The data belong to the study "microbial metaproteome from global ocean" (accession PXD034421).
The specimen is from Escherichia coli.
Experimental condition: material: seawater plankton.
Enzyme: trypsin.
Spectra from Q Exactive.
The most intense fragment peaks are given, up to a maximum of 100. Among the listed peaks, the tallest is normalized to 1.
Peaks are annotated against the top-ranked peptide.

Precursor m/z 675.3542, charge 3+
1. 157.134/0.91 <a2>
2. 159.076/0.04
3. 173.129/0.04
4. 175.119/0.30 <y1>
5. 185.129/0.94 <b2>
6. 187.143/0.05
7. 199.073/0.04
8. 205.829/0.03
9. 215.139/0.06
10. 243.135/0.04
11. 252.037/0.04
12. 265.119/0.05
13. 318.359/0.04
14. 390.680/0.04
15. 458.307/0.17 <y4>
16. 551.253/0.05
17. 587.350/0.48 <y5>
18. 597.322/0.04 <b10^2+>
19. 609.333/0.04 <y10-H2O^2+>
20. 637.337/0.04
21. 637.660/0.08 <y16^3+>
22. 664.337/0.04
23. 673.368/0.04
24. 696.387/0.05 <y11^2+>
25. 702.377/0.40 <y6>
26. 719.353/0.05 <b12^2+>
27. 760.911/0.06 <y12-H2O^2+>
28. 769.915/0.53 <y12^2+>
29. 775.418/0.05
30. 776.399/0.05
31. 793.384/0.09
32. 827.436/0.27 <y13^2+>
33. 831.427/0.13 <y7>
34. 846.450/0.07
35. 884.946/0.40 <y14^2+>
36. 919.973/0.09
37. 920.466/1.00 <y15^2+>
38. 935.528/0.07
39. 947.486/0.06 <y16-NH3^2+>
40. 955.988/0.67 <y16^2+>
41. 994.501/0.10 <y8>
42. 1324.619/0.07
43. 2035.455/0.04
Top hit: LAADDFRLKYEN[+0.9840]EVALR
Confidence: secure
PTMs: deamidation on N12 | Formula: C90H142N24O29 | Matched intensity: 85% | Bond coverage: 12 of 16 | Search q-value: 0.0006